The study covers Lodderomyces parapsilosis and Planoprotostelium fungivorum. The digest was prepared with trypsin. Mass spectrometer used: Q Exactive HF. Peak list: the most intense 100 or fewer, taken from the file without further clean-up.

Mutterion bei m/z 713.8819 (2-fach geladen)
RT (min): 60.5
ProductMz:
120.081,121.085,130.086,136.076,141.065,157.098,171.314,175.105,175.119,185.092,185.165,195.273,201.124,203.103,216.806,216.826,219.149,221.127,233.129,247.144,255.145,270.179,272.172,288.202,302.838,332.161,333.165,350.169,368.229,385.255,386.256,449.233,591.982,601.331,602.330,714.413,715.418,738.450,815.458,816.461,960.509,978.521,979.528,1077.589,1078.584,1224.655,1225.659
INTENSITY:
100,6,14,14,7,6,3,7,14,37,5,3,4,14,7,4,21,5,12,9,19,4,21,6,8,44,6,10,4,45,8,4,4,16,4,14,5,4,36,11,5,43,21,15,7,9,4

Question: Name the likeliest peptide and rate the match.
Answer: TTFVYTITDLPR
Est. probability: 0.99

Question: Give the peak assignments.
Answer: 175.119 (y1) | 272.172 (y2) | 385.255 (y3) | 601.331 (y5) | 815.458 (y7) | 978.521 (y8) | 1077.589 (y9) | 1224.655 (y10) | 203.103 (b2) | 350.169 (b3) | 449.233 (b4) | 255.145 (y2-NH3) | 368.229 (y3-NH3) | 960.509 (y8-H2O) | 185.092 (b2-H2O) | 332.161 (b3-H2O) | 175.105 (a2) | 219.149 (int(FV-CO)) | 247.144 (int(FV)) | 120.081 (F immonium) | 136.076 (Y immonium) | 121.085 (F immonium+i) | 333.165 (b3-H2O+i) | 386.256 (y3+i) | 602.330 (y5+i) | 816.461 (y7+i) | 979.528 (y8+i) | 1078.584 (y9+i) | 1225.659 (y10+i)

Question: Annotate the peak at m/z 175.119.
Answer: m/z 175.119 is identified as y1, representing the last residue (R), charge 1+.

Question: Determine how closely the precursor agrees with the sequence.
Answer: The error is -0.8 ppm, given a calculated m/z of 713.8825.